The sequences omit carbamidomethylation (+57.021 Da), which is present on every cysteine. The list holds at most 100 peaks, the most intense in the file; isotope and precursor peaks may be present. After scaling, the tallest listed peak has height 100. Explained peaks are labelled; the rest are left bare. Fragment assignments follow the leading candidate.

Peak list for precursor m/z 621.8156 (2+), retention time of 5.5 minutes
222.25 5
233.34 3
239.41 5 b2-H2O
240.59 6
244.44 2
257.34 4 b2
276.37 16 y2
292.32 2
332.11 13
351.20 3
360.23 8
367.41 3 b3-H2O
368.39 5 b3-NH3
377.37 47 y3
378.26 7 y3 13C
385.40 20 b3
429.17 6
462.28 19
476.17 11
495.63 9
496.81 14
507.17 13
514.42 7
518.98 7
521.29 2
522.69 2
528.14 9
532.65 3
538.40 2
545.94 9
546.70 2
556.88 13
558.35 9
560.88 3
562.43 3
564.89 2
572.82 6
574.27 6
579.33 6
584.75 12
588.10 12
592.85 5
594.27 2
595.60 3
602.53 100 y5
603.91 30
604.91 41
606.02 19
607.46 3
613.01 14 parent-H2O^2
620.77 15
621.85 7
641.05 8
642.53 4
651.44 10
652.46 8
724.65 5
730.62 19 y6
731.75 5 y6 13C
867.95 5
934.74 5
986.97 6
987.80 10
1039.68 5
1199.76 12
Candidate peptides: {"QQQQQPQTTR": "high"}
Modified residues: none
Chemical formula: C49H83N19O19
Calculated mass: 1241.6113 Da
Mass error: +4.3 ppm
Matched intensity: 36%
Bonds covered: 6 of 9
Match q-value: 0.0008
Observed mass: 1241.617 Da
Stretches of unproven order: P6-Q7, T9-R10

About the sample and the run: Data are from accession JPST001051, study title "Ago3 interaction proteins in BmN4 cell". The analysed material came from Bombyx mori. Sample details: strain: BmN4; material: cell lysate; extract: anti-Ago3 immunoprecipitate. Proteins were subjected to digestion with trypsin. Instrument: LTQ Orbitrap Velos; fragmentation: CID. MS2 resolution: low (0.5 m/z tolerance).